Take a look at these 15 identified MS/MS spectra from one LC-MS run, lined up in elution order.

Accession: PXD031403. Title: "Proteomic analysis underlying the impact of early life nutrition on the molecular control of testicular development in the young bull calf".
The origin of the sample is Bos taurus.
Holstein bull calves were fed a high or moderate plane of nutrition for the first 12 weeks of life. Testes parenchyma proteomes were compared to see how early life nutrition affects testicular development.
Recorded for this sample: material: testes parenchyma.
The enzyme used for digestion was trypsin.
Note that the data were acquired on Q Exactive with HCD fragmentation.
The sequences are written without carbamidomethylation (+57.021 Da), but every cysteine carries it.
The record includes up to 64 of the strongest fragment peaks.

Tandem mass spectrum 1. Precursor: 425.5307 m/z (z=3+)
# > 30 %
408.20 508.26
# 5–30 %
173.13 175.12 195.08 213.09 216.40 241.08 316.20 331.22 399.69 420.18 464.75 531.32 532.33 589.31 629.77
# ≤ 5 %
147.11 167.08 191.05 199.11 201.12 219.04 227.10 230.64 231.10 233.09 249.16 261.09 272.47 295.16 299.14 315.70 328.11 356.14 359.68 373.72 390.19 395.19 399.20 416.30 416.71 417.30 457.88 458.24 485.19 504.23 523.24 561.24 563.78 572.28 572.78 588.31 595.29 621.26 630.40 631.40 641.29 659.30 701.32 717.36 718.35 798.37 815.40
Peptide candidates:
  TQDTSFHGPER (fairly confident, 90%)
Precursor mass error: +1.2 ppm
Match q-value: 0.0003
Peaks accounted for: y1 175.12, y4 458.24, y5 595.29, y9^2 523.24, b2-NH3 213.09, b3-NH3 328.11

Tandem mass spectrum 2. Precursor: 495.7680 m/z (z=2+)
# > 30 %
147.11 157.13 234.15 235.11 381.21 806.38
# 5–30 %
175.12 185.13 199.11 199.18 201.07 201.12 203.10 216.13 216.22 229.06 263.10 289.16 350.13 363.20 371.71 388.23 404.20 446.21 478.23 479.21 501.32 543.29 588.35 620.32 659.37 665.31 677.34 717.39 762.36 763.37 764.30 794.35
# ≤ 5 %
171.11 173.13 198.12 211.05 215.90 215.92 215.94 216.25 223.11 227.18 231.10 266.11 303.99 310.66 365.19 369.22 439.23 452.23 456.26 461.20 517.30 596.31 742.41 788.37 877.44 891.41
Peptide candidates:
  LAM[Oxidation]AALQEK (confident, 99%)
Precursor mass error: -0.1 ppm
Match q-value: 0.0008
Peaks accounted for: y1 147.11, y4 517.30, y6 659.37, y8^2 439.23, b2 185.13, y7-CH4SO 742.41, a2 157.13

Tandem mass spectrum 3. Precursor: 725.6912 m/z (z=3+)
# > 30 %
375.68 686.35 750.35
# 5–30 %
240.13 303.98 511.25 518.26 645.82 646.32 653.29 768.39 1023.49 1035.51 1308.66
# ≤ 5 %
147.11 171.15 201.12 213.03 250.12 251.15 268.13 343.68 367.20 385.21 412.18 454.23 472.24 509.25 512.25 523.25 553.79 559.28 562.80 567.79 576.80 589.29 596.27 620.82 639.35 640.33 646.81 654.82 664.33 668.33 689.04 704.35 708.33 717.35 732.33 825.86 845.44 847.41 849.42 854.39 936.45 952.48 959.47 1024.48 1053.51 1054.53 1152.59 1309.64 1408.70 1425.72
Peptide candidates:
  EKPEANVPSTVSSVPGGSGM[Oxidation]TK (confident, 99%)
Precursor mass error: -0.3 ppm
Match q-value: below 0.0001
Peaks accounted for: y1 147.11, y6 596.27, y7 653.29, y8 750.35, y8^2 375.68, y9 849.42, y10 936.45, y11 1023.49, y11^2 512.25, y15^2 704.35, y20^2 959.47, b7 768.39, b9 952.48, b10 1053.51, b11 1152.59, b11^2 576.80, b14 1425.72, y7-CH4SO 589.29, y8-CH4SO 686.35, y8-H2O 732.33, y8-CH4SO^2 343.68, y14-H2O^2 646.81, b2-H2O 240.13, b10-H2O 1035.51, b10-H2O^2 518.26, b11-H2O^2 567.79, b13-H2O 1308.66, b13-NH3 1309.64, b13-H2O^2 654.82, b14-NH3 1408.70, int TV 201.12, int VPST 385.21, int PEAN 412.18, int PSTVS 472.24, int PEANV 511.25

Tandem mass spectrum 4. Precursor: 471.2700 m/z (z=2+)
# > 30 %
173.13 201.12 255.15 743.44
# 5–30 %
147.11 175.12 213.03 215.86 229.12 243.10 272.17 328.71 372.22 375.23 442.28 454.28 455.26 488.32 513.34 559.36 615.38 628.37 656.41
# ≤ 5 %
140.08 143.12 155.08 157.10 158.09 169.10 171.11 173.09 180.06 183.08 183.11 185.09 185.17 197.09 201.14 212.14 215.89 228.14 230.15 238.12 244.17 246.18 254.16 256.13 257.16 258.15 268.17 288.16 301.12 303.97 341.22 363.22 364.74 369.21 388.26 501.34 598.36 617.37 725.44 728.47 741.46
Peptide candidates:
  EALDGPIVK (fairly confident, 90%)
Precursor mass error: +2.7 ppm
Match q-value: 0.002
Peaks accounted for: y1 147.11, y2 246.18, y5 513.34, y6 628.37, y7 741.46, b2-H2O 183.08, a2 173.09

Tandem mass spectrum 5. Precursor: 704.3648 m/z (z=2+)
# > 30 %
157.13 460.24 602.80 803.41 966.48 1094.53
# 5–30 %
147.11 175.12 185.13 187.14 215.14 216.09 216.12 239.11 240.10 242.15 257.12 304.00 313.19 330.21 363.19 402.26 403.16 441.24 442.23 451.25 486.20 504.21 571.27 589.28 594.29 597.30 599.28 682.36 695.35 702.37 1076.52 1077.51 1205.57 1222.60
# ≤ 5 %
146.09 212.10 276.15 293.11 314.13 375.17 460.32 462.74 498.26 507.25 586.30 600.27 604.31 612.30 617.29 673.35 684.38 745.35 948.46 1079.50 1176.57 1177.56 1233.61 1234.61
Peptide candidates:
  ALQQYTLEPSEK with an M+1 precursor (fairly confident, 90%)
Peaks accounted for: y1 147.11, y2 276.15, y3 363.19, y4 460.24, y5 589.28, y6 702.37, y7 803.41, y8 966.48, y9 1094.53, y10 1222.60, b2 185.13, b3 313.19, b4 441.24, b5 604.31, y4-H2O 442.23, y5-H2O 571.27, y8-H2O 948.46, y9-H2O 1076.52, y9-NH3 1077.51, y10-NH3 1205.57, y10-H2O^2 602.80, b5-H2O 586.30, a2 157.13, prec-NH3^2 695.35, int TL-CO 187.14, int TL 215.14, int LQ 242.15, int QQ 257.12, int EPS 314.13, int YTLE 507.25

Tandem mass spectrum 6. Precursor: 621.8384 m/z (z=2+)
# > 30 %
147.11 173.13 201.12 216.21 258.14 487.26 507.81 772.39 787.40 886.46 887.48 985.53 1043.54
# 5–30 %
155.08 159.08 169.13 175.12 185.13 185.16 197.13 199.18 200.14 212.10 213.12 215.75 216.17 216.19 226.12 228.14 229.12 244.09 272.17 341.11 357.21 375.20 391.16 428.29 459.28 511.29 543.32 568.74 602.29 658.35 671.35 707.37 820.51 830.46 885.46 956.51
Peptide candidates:
  TGVVVEDASLPR (confident, 99%)
Precursor mass error: +0.5 ppm
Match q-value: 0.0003
Peaks accounted for: y1 175.12, y2 272.17, y5 543.32, y6 658.35, y7 787.40, y8 886.46, y9 985.53, b2 159.08, b3 258.14, b4 357.21
Probably mixed in: TVSALGLDPSGAR [z=2] - b2 201.12, y5 487.26, y6 602.29, y8 772.39, y11 1043.54

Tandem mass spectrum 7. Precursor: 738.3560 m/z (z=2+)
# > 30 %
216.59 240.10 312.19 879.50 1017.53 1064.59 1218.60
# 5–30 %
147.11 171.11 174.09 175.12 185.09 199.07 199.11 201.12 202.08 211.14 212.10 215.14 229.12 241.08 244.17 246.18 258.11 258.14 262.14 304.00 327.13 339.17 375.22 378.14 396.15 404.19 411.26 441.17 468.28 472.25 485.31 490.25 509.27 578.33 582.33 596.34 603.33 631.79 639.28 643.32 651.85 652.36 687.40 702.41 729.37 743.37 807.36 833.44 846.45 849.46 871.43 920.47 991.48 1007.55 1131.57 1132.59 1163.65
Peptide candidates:
  EQSNPSMVLDIDK (confident, 99%)
Precursor mass error: +0.1 ppm
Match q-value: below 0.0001
Peaks accounted for: y1 147.11, y2 262.14, y3 375.22, y4 490.25, y5 603.33, y6 702.41, y7 833.44, y8 920.47, y9 1017.53, y9^2 509.27, y10 1131.57, y11 1218.60, b2 258.11, b2-H2O 240.10, b2-NH3 241.08, b3-H2O 327.13, b4-H2O 441.17
Probably mixed in: TPIVGQPSIPGGPVR [z=2] - y1 175.12, b2 199.11, b3 312.19, b4 411.26, b5 468.28, y6 582.33, b6 596.34, y9 879.50, y11 1064.59, y12 1163.65

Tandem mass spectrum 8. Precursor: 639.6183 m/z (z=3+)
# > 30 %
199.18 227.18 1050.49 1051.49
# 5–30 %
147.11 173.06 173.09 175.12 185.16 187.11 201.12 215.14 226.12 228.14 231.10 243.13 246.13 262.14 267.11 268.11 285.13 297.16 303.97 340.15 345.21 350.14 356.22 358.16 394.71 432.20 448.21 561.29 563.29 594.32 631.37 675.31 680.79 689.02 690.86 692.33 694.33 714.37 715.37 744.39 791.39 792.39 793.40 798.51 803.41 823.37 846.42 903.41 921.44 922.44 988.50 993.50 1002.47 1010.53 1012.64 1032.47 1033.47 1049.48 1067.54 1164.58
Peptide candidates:
  GDECQM[Oxidation]LGPAQPFHWK (fairly confident, 90%)
Precursor mass error: -0.8 ppm
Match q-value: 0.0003
Peaks accounted for: y1 147.11, y5 714.37, y8 1010.53, y9 1067.54, b2 173.06, y8-NH3 993.50
Probably mixed in: LIEEVMIGEDK [z=2] - b2 227.18, y2 262.14, b3 356.22, y4 448.21, y5 561.29, y6 692.33, b6 715.37, y9 1049.48

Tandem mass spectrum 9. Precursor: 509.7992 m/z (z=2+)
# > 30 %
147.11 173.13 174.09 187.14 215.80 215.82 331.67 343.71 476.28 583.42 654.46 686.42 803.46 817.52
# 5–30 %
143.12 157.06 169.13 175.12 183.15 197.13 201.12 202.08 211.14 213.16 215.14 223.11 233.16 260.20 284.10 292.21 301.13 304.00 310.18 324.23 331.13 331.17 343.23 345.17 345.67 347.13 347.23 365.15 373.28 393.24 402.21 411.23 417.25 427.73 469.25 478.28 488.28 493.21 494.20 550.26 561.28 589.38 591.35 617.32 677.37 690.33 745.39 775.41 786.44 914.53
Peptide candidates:
  NSYAPLLLK (confident, 99%)
Precursor mass error: -2.0 ppm
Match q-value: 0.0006
Peaks accounted for: y1 147.11, y2 260.20, y3 373.28, y5 583.42, y5^2 292.21, y6 654.46, y7 817.52, b2 202.08, b3 365.15, b3-H2O 347.13, a2 174.09, int PLL 324.23

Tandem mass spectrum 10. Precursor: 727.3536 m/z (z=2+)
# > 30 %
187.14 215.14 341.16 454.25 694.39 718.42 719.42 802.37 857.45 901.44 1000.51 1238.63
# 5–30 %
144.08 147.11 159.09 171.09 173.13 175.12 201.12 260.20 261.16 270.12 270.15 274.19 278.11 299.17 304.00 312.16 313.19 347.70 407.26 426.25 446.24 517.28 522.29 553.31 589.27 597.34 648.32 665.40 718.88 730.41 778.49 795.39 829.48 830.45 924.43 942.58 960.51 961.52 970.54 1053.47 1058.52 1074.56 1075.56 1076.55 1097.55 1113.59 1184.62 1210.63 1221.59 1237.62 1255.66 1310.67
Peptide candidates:
  LSSLEEFMAANNK (fairly confident, 90%)
Precursor mass error: +0.5 ppm
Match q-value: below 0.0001
Peaks accounted for: y1 147.11, y2 261.16, y4 446.24, y5 517.28, y6 648.32, y7 795.39, y8 924.43, y9 1053.47, b2 201.12, b3-H2O 270.15, a2 173.13
Probably mixed in: EDSTPSKPVVGIIYPPPEVR [z=3] - y1 175.12, y2 274.19, y5 597.34, y6 694.39, y7 857.45, y8 970.54, b11 1097.55, b12 1210.63

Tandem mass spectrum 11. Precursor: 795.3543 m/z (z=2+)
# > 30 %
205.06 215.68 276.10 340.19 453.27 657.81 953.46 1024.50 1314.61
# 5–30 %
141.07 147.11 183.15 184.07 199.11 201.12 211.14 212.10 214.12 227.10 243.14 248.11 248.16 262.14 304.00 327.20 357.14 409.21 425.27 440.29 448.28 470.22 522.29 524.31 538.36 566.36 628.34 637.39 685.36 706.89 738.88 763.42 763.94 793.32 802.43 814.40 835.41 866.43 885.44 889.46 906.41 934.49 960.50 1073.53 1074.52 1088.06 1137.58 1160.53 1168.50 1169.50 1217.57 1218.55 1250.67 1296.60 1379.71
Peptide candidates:
  M[Oxidation]GAPGSGMAEYLFDK (confident, 99%)
Precursor mass error: +2.4 ppm
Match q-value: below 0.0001
Peaks accounted for: y1 147.11, y2 262.14, y3 409.21, y4 522.29, y5 685.36, y6 814.40, y7 885.44, y10 1160.53, y12 1314.61, y12^2 657.81, b2 205.06, b3 276.10, y12-H2O 1296.60, b2-CH4SO 141.07, b3-CH4SO 212.10, a3 248.11
Probably mixed in: IPELLASGM[Oxidation]VDSLTK [z=2] - b2 211.14, y2 248.16, b3 340.19, y4 448.28, b4 453.27, b5 566.36, b6 637.39, y8 866.43, y9 953.46, y10 1024.50, y11 1137.58, y12 1250.67, y13 1379.71

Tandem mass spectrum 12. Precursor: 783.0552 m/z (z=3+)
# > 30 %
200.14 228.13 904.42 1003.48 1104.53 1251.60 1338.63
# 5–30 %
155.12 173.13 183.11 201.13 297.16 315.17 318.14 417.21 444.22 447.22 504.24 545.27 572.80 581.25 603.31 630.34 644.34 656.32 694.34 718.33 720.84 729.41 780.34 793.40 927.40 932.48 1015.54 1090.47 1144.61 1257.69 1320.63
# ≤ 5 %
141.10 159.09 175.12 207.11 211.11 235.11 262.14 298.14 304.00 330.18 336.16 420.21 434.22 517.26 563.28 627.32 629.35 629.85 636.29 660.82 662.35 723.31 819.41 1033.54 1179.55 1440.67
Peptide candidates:
  GPLLHISPAEELYFGSTDSGEK (fairly confident, 90%)
Precursor mass error: +2.5 ppm
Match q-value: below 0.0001
Peaks accounted for: y4 420.21, y6 636.29, y7 723.31, y8 780.34, y9 927.40, y10 1090.47, b10 1015.54, b11 1144.61, b11^2 572.80, b12 1257.69, b12^2 629.35, y3-H2O 315.17, b12^2 M+1 629.85
Probably mixed in: NISFTVWDVGGQDK [z=2] - b2 228.13, y2 262.14, y4 447.22, y5 504.24, b5 563.28, y6 603.31, b6 662.35, y8 904.42, y9 1003.48, y10 1104.53, y11 1251.60, y12 1338.63

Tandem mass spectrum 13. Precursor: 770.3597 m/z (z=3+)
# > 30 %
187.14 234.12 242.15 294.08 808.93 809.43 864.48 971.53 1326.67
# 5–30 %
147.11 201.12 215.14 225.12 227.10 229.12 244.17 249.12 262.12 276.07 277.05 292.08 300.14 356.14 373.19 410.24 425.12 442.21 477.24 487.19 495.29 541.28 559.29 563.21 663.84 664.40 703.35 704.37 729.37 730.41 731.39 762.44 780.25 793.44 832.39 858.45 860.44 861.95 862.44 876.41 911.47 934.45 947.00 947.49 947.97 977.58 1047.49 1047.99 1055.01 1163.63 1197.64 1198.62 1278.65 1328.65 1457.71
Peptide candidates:
  LQMSVPGILNPHEIPEEMCD (fairly confident, 90%)
Precursor mass error: +1.5 ppm
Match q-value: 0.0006
Peaks accounted for: y2 294.08, y3 425.12, y6 780.25, b2 242.15, b3 373.19, b5 559.29, y2-H2O 276.07, b2-NH3 225.12, b4-H2O 442.21, b5-H2O 541.28, int PEE 356.14, int PHEI 477.24, int PEEM 487.19, int PGILN 495.29
Probably mixed in: NFDDAIAEGVTFIK [z=2] - y1 147.11, b2 262.12, b5 563.21, y6 664.40, y7 793.44, y8 864.48, y11 1163.63

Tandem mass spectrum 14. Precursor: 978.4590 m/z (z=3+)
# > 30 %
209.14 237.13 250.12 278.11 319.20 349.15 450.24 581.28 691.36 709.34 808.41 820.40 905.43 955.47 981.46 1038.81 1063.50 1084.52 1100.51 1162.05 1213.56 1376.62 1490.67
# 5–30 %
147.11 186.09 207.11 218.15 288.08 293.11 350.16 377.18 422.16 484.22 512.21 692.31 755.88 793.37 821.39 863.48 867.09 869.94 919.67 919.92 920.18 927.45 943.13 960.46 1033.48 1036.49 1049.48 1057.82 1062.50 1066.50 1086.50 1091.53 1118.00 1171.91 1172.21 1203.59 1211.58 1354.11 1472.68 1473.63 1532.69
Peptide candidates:
  AYNYVAQEVDDYHAFQILTHMYNK (fairly confident, 90%)
Precursor mass error: +2.1 ppm
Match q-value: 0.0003
Peaks accounted for: y1 147.11, y5 692.31, y6 793.37, y17^2 1062.50, y19^2 1162.05, y20^2 1211.58, b3 349.15, b4 512.21, y18-NH3^2 1118.00, a2 207.11, a4 484.22

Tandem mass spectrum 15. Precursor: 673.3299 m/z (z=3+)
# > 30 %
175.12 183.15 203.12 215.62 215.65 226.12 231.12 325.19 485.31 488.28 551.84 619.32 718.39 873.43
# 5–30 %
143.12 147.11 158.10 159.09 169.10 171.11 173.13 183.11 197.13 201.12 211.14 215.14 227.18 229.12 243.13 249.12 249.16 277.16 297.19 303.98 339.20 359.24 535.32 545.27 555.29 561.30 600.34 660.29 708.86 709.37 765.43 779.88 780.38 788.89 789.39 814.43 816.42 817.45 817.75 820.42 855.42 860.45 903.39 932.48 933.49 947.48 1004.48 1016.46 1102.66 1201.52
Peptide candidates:
  AVADALETGEEDVVMEALR (fairly confident, 90%)
Precursor mass error: +0.2 ppm
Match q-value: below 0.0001
Peaks accounted for: y1 175.12, y3 359.24, y4 488.28, y5 619.32, y6 718.39, y7 817.45, y8 932.48, b2 171.11, b12 1201.52, a2 143.12